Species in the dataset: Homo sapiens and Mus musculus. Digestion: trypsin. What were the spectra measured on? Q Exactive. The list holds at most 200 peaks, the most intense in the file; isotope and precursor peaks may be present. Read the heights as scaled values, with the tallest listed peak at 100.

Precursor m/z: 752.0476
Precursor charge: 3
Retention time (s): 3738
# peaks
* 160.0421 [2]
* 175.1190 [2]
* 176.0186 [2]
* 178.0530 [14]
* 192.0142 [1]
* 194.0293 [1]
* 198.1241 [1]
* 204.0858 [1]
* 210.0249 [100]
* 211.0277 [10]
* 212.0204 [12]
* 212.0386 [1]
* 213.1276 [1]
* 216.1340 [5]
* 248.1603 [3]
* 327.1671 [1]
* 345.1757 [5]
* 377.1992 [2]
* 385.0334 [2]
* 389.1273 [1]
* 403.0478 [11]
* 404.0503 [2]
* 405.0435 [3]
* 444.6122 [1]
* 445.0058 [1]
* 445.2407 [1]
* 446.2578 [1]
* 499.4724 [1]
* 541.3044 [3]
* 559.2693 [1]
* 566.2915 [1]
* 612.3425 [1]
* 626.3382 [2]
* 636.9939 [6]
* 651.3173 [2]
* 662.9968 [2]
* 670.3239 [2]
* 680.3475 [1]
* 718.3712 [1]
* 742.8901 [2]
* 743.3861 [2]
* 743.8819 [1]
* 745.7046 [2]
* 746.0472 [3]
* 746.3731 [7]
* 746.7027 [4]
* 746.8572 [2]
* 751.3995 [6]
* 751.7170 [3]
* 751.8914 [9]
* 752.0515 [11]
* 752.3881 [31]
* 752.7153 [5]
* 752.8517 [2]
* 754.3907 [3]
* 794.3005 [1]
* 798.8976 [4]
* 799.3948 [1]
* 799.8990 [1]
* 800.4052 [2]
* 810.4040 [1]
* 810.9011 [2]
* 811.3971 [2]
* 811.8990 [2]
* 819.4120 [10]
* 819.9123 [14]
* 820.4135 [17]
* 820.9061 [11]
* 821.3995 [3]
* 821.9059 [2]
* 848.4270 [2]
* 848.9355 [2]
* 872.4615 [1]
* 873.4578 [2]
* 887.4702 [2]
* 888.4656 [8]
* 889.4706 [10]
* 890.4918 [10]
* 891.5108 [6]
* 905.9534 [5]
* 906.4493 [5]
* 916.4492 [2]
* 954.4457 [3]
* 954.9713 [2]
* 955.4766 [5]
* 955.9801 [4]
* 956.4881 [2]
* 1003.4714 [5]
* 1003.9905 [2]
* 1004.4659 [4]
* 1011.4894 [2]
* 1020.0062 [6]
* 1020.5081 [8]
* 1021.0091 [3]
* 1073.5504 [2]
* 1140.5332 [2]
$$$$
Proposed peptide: SKEVDVSKQLHSGGPENDVTK
Conf.: 99%
Mods: none
Elemental formula: C94H156N28O36
Calculated monoisotopic mass: 2253.1237 Da
Mass error: -1.2 ppm
Share of listed intensity explained: 24%
Residues the ladder does not order: S1-K2, S7-K8, Q9-L10, G13-D18, T20-K21
Peak identities: p^3+ at 752.0515; y19^2+ isotope at 1020.5081; p-17^3+ at 746.3731; y19^2+ at 1020.0062; y10 at 1003.4714; b2 at 216.1340; y17^2+ isotope at 906.4493; y18^2+ at 955.4766; y17^2+ at 905.9534; b3 at 345.1757; y18^2+ isotope at 955.9801; p-17^3+ isotope at 746.7027; y10 isotope at 1004.4659; y15^2+ at 798.8976; p-18^3+ at 746.0472; y19^2+ 2nd isotope at 1021.0091; b18^2+ at 954.4457; y2 at 248.1603; b11^2+ at 626.3382; y9 at 916.4492; y18^2+ 2nd isotope at 956.4881; y11 at 1140.5332; y19-17^2+ at 1011.4894; y16^2+ isotope at 848.9355; b8 at 873.4578; y14-17^2+ at 746.8572; b19^2+ at 1003.9905; y15^2+ 3rd isotope at 800.4052; y16^2+ at 848.4270; b14-17^2+ at 718.3712; b5 at 559.2693; y15^2+ isotope at 799.3948; b3-18 at 327.1671; b2-18 at 198.1241; y15^2+ 2nd isotope at 799.8990